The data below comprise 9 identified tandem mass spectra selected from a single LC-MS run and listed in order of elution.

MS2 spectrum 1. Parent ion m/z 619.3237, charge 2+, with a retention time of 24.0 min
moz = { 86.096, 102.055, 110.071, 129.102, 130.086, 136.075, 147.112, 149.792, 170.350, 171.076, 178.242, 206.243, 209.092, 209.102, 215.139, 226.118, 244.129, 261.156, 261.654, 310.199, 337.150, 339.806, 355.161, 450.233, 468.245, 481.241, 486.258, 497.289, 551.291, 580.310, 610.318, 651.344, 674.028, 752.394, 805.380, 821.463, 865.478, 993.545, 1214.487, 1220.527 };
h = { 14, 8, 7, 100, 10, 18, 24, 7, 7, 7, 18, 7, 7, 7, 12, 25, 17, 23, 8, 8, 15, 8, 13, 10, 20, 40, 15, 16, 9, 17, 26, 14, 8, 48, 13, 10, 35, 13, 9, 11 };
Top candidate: EDKLTAVGYNK (99%)
Fragment ions: immonium L/I (86.096); a1 (102.055); y1-H2O (129.102); y1-NH3 (130.086); immonium Y (136.075); y1 (147.112); internal LT (215.139); y2-NH3 (244.129); y2 (261.156); b3-H2O (355.161); b4-H2O (468.245); y4 (481.241); b4 (486.258); y9²⁺ (497.289); y5 (580.310); precursor-H2O²⁺ (610.318); y6 (651.344); y7 (752.394); y8 (865.478)

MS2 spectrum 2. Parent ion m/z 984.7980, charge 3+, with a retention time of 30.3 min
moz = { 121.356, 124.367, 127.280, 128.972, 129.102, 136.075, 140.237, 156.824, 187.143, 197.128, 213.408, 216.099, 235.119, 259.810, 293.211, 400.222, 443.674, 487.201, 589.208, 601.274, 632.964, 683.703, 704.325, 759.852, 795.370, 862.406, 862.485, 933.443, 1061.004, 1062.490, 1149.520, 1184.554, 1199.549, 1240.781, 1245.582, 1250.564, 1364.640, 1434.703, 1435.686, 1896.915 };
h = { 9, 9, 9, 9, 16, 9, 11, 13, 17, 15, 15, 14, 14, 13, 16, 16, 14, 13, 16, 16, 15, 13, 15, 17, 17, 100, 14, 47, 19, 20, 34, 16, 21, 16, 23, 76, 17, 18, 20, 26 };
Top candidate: ITNAGVM(+15.99)ESHPHDIAITSEAPNYSRPE (90%)
Species: Prevotella intermedia
Fragment ions: immonium Y (136.075); a2 (187.143); b2-H2O (197.128); internal TN (216.099); internal HP (235.119); b4 (400.222); b14²⁺ (759.852); b15²⁺ (795.370); y7 (862.406); y8 (933.443); y19²⁺ (1061.004); y9 (1062.490); y10 (1149.520); y11 (1250.564); y13 (1434.703); y17 (1896.915)

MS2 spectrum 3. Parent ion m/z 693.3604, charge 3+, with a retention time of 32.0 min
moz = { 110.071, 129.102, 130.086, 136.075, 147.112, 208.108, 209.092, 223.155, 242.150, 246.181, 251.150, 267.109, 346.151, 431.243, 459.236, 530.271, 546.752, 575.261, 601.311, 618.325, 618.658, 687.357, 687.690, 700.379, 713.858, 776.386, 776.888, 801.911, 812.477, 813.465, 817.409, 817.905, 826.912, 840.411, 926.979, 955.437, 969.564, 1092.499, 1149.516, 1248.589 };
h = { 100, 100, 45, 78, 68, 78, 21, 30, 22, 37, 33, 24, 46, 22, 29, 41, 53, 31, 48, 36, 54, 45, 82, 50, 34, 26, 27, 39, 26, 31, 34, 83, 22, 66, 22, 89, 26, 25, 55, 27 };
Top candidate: QPHLAAVLVGHDGGSETYVK (99%)
Species: Prevotella intermedia
Fragment ions: immonium H (110.071); y1-H2O (129.102); y1-NH3 (130.086); immonium Y (136.075); y1 (147.112); b2-H2O (208.108); b2-NH3 (209.092); internal HL-CO (223.155); internal AAV (242.150); y2 (246.181); internal HL (251.150); b3-NH3 (346.151); b4-NH3 (459.236); b5-NH3 (530.271); y10²⁺ (546.752); y11²⁺ (575.261); b6-NH3 (601.311); y18³⁺ (618.325); y18³⁺ M+1 (618.658); precursor-H2O³⁺ (687.357); precursor-NH3³⁺ (687.690); b7-NH3 (700.379); b16-NH3²⁺ (776.386); b16-NH3²⁺ M+1 (776.888); y16²⁺ (801.911); b8-H2O (812.477); b8-NH3 (813.465); b17-NH3²⁺ (826.912); y8 (840.411); y18²⁺ (926.979); y9 (955.437); y10 (1092.499); y11 (1149.516); y12 (1248.589)

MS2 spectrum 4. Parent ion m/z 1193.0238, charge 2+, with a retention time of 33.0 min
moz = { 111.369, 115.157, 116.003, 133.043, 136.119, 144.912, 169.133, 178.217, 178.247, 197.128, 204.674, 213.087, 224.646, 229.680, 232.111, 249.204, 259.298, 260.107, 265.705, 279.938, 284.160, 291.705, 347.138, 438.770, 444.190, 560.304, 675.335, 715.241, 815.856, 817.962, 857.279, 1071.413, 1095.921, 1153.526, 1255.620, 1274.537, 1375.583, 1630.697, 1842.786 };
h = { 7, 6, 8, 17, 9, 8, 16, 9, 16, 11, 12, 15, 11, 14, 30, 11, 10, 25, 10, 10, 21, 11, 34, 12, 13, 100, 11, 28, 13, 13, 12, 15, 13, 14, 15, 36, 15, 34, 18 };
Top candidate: C(+57.02)VSPVPDPSATPEDEEDPQSTK (90%)
Fragment ions: a1 (133.043); internal PV-CO (169.133); internal PV (197.128); internal PD (213.087); a2 (232.111); b2 (260.107); internal VSP (284.160); b3 (347.138); b4 (444.190); y5 (560.304); y6 (675.335); internal PEDEED (715.241); y15²⁺ (815.856); y11 (1274.537); y12 (1375.583); y15 (1630.697); y17 (1842.786)

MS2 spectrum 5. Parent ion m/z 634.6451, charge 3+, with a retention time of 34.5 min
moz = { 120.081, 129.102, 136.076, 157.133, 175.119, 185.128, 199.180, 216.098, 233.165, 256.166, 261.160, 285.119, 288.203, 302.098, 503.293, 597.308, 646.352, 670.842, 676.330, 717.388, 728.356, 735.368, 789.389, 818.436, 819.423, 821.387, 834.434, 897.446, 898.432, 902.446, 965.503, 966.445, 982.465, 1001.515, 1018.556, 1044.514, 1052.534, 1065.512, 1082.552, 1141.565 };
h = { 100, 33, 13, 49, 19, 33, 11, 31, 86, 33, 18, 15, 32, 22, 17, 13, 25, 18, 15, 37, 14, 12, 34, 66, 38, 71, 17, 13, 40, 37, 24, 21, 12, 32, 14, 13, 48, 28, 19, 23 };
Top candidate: FLGEDFKVM(+15.99)SSYGHIR (99%)
Species: Prevotella intermedia
Fragment ions: immonium F (120.081); immonium Y (136.076); y1 (175.119); a2 (233.165); b2 (261.160); y2 (288.203); internal GED (302.098); y10²⁺ (597.308); y11²⁺ (670.842); y12²⁺ (728.356); y14-CH4SO²⁺ (789.389); y14²⁺ (821.387); y8-CH4SO (902.446); y8 (966.445); y9-CH4SO (1001.515); y9 (1065.512)
Probably co-isolated: AIAIYDQM(+15.99)VVK/2 at m/z 633.84, with b2 (185.128); b3 (256.166); y6 (735.368); y7 (898.432); y9 (1082.552)

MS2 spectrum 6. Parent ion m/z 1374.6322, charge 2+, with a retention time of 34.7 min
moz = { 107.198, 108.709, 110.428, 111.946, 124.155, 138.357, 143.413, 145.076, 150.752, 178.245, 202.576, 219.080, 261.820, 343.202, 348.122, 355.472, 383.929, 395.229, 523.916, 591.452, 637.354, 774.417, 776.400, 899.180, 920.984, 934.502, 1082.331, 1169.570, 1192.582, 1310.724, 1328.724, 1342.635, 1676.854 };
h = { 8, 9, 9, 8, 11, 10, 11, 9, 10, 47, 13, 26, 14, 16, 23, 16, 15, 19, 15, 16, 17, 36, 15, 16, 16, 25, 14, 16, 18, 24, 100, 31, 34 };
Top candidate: M(+15.99)AEQAC(+57.02)TTYGYQPSEKLHEIFTK (90%)
Fragment ions: b2 (219.080); b3 (348.122); y3 (395.229); y5 (637.354); y6 (774.417); y11-H2O (1310.724); y11 (1328.724); precursor-CH4SO²⁺ (1342.635); y14 (1676.854)

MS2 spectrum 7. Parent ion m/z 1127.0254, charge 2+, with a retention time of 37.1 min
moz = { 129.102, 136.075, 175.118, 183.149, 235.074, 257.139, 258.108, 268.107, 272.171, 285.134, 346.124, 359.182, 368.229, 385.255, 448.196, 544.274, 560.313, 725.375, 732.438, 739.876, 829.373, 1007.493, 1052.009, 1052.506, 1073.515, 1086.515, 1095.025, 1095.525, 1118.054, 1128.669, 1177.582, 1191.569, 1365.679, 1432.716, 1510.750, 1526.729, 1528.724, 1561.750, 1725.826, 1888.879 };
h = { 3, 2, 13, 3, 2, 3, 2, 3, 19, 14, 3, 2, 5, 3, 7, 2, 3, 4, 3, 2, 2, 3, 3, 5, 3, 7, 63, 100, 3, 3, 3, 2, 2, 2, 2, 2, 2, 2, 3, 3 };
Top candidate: FHYYEGYRM(+15.99)EEVTFPIR (90%)
Fragment ions: immonium Y (136.075); y1 (175.118); a2 (257.139); b2 (285.134); y3-NH3 (368.229); y3 (385.255); b3 (448.196); y6 (732.438); precursor-CH4SO²⁺ (1095.025); precursor-CH4SO²⁺ M+1 (1095.525)

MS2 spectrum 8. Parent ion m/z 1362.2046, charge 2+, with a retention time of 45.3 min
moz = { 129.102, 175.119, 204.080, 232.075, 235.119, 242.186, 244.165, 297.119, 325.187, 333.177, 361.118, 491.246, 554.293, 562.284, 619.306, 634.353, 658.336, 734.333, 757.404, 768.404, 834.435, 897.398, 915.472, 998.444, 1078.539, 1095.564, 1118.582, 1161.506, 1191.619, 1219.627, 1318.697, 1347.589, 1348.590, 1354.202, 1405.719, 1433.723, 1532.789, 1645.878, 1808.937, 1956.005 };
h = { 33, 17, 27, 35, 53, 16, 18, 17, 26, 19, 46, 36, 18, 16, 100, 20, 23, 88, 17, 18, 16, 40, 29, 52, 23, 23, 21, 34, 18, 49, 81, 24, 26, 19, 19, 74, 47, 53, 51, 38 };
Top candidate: LKEYPHFYLVDVTGLNAEATSSLR (99%)
Fragment ions: y1 (175.119); internal PH (235.119); b2 (242.186); y6 (634.353); internal PHFYL (658.336); internal PHFYLV (757.404); b6 (768.404); y8 (834.435); b7 (915.472); b8 (1078.539); y20²⁺ (1095.564); y11 (1118.582); b9 (1191.619); y12 (1219.627); y13 (1318.697); b11 (1405.719); y14 (1433.723); y15 (1532.789); y16 (1645.878); y17 (1808.937); y18 (1956.005)

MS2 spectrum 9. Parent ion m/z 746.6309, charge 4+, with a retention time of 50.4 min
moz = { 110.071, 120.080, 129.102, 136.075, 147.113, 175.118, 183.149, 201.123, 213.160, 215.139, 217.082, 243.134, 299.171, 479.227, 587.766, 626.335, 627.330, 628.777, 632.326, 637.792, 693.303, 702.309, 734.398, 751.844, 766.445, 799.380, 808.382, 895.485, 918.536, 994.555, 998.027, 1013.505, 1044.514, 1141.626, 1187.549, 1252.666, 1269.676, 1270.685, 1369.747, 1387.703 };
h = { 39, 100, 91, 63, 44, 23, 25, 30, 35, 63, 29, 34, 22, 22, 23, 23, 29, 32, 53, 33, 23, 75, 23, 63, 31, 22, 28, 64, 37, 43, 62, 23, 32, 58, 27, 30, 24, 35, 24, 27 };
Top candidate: DKGVHFASDTDTEVLVQFVEYVQTKK (90%)
Species: Prevotella intermedia
Fragment ions: immonium H (110.071); immonium F (120.080); y1-H2O (129.102); immonium Y (136.075); y1 (147.113); internal VL (213.160); internal DT (217.082); y7³⁺ (299.171); b9²⁺ (479.227); y10-H2O²⁺ (626.335); b12-H2O²⁺ (628.777); b12²⁺ (637.792); b13-H2O²⁺ (693.303); b13²⁺ (702.309); b14²⁺ (751.844); y6 (766.445); b15-H2O²⁺ (799.380); b15²⁺ (808.382); y7 (895.485); y8 (994.555); y9 (1141.626); y10-NH3 (1252.666); y10 (1269.676); y10 M+1 (1270.685)

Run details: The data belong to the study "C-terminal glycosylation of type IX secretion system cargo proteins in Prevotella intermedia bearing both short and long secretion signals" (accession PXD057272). Species: Prevotella intermedia ATCC 25611 = DSM 20706. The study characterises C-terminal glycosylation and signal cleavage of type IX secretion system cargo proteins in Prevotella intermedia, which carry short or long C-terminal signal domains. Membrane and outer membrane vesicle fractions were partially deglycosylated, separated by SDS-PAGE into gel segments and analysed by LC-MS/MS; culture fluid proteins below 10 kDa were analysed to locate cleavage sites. The sample: strain: ATCC 25611; medium: brain-heart infusion and tryptic soy broth with hemin, vitamin K and cysteine; time: 24 h growth. Digestion of the proteins employed trypsin. Spectrometer: Orbitrap Fusion Lumos.